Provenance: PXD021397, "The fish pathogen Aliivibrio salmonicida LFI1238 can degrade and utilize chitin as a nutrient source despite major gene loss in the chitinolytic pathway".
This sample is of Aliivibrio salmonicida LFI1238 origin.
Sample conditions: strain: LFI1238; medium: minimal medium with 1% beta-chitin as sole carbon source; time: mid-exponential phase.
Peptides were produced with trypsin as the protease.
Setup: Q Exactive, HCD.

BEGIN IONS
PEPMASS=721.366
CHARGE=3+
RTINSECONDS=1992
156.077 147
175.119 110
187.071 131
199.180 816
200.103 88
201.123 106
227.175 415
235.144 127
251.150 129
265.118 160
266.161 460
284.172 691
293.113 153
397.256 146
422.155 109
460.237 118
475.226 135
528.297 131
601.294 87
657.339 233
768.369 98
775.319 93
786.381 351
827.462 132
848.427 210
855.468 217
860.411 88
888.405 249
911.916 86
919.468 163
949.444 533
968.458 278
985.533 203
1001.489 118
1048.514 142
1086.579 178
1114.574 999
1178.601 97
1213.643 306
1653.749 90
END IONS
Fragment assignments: 187.071 [internal GE], 199.180 [a(2)], 227.175 [b(2)], 251.150 [internal IH], 265.118 [internal YE-28], 266.161 [y(2)-18], 284.172 [y(2)], 293.113 [internal YE], 397.256 [y(3)], 422.155 [internal YEE], 475.226 [y(7)^2], 528.297 [y(4)], 657.339 [y(5)], 768.369 [y(6)-18], 786.381 [y(6)], 827.462 [b(7)], 911.916 [y(15)^2], 949.444 [y(7)], 968.458 [y(16)^2], 985.533 [b(9)], 1048.514 [y(8)], 1086.579 [a(10)], 1114.574 [b(10)], 1213.643 [b(11)]
Peptide call: LLITRDDTGEVYEEMIHK
Conf.: 99%
Other candidates: n/a
Elemental formula: C94H152N24O32S | Explained intensity: 77% | Bonds covered: 11 of 17 | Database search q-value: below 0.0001 | Source protein: DNA-directed RNA polymerase subunit beta' (rpoC, B6ENR2) | Protein positions: 1175-1192 | Organism: Aliivibrio salmonicida | Observed mass: 2161.076 Da | Residues the ladder does not order: T4-D7, T8-G9, H17-K18